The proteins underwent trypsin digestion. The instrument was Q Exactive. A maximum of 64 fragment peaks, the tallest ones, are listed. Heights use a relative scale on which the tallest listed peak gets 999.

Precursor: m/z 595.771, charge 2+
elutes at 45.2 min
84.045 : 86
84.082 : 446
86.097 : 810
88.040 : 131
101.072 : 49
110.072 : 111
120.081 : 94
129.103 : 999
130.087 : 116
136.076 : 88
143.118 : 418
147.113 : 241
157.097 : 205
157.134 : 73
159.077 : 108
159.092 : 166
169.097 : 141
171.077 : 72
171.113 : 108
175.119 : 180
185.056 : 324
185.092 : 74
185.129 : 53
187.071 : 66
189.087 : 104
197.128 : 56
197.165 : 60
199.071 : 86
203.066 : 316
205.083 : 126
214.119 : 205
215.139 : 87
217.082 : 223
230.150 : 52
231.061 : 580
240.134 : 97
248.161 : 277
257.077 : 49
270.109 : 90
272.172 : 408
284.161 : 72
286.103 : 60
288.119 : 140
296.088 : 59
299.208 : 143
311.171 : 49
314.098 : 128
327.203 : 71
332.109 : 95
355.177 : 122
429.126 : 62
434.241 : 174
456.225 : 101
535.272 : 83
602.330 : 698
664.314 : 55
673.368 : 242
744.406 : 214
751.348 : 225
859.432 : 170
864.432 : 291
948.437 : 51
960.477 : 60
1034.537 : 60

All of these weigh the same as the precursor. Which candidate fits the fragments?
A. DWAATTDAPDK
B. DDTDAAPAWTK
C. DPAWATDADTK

Choice B (DDTDAAPAWTK). Series b and y, matched ions: 1 for A, 10 for B and 2 for C.

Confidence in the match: 0.99
Marked peaks: [(84.082, "immonium K-NH3"), (88.040, "a1"), (129.103, "y1-H2O"), (130.087, "y1-NH3"), (147.113, "y1"), (159.092, "immonium W"), (203.066, "a2"), (230.150, "y2-H2O"), (231.061, "b2"), (240.134, "internal AAP"), (248.161, "y2"), (270.109, "internal TDA-H2O"), (288.119, "internal TDA"), (311.171, "internal AAPA"), (314.098, "b3-H2O"), (332.109, "b3"), (355.177, "internal PAW"), (429.126, "b4-H2O"), (434.241, "y3"), (456.225, "internal PAWT"), (602.330, "y5"), (673.368, "y6"), (744.406, "y7"), (859.432, "y8"), (960.477, "y9")]
Probably mixed in: GVGIISEGTETK, charge 2, m/z 595.82; its peaks: b2 157.097, b3 214.119, b4 327.203, y5 535.272, y6 664.314, y7 751.348, y8 864.432, y10 1034.537